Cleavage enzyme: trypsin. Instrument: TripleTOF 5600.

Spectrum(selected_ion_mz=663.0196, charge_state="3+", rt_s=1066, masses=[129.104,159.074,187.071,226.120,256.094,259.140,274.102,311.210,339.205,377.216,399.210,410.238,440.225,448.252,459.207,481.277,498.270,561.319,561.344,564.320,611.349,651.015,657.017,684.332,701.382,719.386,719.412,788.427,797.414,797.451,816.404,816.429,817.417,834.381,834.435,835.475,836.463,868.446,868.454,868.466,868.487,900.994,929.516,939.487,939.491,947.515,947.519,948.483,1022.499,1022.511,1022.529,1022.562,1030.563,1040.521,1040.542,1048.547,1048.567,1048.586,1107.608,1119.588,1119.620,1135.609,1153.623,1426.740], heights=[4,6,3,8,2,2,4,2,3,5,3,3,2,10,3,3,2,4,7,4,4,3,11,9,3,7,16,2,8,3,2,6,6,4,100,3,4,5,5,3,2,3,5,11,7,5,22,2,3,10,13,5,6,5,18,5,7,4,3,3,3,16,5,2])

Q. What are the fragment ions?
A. a2 159.074, b2 187.071, int. PQ 226.120, b3-H2O 256.094, y2-NH3 259.140, b3 274.102, int. PQI 339.205, y3 377.216, b8++ 399.210, int. PQIA 410.238, y4 448.252, int. PQIAA 481.277, y5 561.344, parent-H2O+++ 657.017, b7 684.332, y7 719.412, b8 797.414, y8-H2O 816.429, y8-NH3 817.417, y8 834.435, b9 868.454, y18++ 900.994, y9-H2O 929.516, b10 939.491, y9 947.515, b11-H2O 1022.529, y10-H2O 1030.563, b11 1040.542, y10 1048.567, y11 1119.588, b12-H2O 1135.609, b12 1153.623, b15 1426.740

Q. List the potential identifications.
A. DASGKPQIAATLN(+0.98)GTLATTR
Assignment confidence: 0.99

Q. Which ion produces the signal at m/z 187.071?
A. m/z 187.071 corresponds to b2, i.e. the first 2 residues (DA), charge 1+.

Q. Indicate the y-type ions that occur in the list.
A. y3, y4, y5, y7, y8, y9, y10, y11 and y18.

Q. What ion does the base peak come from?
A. m/z 834.435: y8, the last 8 residues (NGTLATTR), charge 1+.

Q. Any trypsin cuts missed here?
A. It has none.